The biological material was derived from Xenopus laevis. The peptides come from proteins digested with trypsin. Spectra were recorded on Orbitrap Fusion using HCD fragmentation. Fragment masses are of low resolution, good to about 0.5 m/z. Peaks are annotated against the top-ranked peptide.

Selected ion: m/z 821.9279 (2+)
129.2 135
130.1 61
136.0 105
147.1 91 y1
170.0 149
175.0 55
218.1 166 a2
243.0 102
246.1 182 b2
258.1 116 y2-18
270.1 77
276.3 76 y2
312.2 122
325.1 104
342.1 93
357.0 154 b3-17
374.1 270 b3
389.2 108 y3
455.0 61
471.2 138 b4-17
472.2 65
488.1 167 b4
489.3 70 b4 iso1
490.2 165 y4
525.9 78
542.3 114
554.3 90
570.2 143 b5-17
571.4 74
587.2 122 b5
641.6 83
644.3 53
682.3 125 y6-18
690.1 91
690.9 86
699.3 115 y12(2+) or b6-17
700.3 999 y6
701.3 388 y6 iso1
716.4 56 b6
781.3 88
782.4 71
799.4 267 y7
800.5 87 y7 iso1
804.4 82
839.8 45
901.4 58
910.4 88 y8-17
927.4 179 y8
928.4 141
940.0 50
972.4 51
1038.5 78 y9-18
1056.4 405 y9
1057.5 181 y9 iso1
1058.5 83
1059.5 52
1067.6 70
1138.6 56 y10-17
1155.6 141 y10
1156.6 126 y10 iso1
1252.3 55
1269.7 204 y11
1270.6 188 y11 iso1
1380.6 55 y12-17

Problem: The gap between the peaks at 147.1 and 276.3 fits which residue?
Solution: With a residue mass of 129.0, glutamate (E) matches the gap of 129.2.

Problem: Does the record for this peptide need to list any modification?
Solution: No, none.

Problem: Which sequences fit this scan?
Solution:
* NMQNVEQVPLTLEK (prob. 0.99)